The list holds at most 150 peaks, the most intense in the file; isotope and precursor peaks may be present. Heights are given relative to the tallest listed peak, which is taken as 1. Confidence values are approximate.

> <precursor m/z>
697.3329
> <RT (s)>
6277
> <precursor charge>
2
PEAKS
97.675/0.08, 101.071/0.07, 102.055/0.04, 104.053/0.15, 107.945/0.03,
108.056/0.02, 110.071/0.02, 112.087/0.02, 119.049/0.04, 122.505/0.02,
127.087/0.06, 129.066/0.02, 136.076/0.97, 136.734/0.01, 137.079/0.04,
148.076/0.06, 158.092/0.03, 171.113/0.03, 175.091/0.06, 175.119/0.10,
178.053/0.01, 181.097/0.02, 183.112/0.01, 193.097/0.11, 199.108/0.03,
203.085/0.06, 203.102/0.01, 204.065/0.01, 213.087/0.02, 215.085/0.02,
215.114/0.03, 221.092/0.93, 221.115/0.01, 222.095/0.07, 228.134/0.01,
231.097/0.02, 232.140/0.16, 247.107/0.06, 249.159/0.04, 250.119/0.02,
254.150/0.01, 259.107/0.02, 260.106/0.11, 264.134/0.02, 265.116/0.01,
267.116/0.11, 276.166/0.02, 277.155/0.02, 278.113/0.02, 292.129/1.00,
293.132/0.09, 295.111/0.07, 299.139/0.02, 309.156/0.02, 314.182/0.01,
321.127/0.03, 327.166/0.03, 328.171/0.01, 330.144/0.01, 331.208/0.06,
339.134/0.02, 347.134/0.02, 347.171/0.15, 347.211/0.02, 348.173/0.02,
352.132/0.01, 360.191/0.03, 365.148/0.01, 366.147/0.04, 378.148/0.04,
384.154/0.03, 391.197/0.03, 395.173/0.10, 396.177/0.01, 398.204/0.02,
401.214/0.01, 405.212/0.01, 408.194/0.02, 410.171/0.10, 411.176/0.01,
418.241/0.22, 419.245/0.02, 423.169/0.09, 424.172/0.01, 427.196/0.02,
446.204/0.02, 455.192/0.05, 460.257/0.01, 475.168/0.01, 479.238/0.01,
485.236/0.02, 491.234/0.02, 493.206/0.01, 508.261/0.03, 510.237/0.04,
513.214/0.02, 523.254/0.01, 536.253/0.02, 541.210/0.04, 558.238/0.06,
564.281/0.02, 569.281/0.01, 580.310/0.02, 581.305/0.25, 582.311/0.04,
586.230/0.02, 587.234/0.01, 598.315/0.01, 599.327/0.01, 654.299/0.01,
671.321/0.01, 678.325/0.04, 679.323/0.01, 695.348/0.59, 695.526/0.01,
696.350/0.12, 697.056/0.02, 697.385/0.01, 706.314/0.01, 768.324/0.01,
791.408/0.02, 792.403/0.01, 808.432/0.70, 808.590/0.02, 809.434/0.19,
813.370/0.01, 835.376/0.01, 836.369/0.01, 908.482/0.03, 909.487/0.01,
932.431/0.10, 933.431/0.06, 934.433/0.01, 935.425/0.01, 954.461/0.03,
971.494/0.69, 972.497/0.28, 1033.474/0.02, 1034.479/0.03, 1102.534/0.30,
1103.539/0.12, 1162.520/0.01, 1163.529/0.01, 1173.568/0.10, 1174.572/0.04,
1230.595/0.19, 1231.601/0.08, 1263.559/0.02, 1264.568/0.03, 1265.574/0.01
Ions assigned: y1 175.12 | y2 232.14 | y3 331.21 | y4 418.24 | y5 581.31 | y6 695.35 | y7 808.43 | y8 971.49 | y9 1102.53 | y10 1173.57 | y11 1230.60 | b2 221.09 | b3 292.13 | b4 423.17 | b5 586.23 | b10 1162.52 | y1-NH3 158.09 | y2-NH3 215.11 | y3-NH3 314.18 | y4-NH3 401.21 | y5-NH3 564.28 | y6-NH3 678.33 | y7-NH3 791.41 | y8-NH3 954.46 | a2 193.10 | a3 264.13 | a4 395.17 | a5 558.24 | internal-GA-CO 101.07 | internal-GA 129.07 | internal-AM-CO 175.09 | internal-AM 203.09 | internal-LN 228.13 | internal-YL-CO 249.16 | internal-NY-CO 250.12 | internal-GAM 260.11 | internal-MY-CO 267.12 | internal-YL 277.16 | internal-NY 278.11 | internal-MY 295.11 | internal-NYS-H2O 347.13 | internal-NYS 365.15 | internal-AMY 366.15 | internal-YLN 391.20 | internal-MYL 408.19 | imm M 104.05 | imm R-NH3 112.09 | imm Y 136.08 | imm Y iso1 137.08 | b2 iso1 222.10 | b3 iso1 293.13 | a4 iso1 396.18 | y4 iso1 419.25 | b4 iso1 424.17 | y5 iso1 582.31 | b5 iso1 587.23 | y6-NH3 iso1 679.32 | y6 iso1 696.35 | y7 iso1 809.43 | y8 iso1 972.50 | y9 iso1 1103.54 | b10 iso1 1163.53 | y10 iso1 1174.57 | y11 iso1 1231.60
Top candidate: YGAMYLNYSVGR, 0.99
Mods: none; Calculated monoisotopic mass: 1392.6496 Da; Matched intensity: 80%; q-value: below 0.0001; Source protein: Treble clef zinc finger domain-containing protein (LtaPh_1803400, A0A640KEX0); Protein positions: 28-39; Taxon: Leishmania tarentolae; Neutral mass: 1392.651 Da; Residues the ladder does not order: none

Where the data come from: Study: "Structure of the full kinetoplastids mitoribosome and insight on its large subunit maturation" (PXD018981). Organisms in this study: Leishmania tarentolae and Trypanosoma cruzi cruzi. The protease used was trypsin. The fragmentation method was HCD, and the measurements were made on Q Exactive.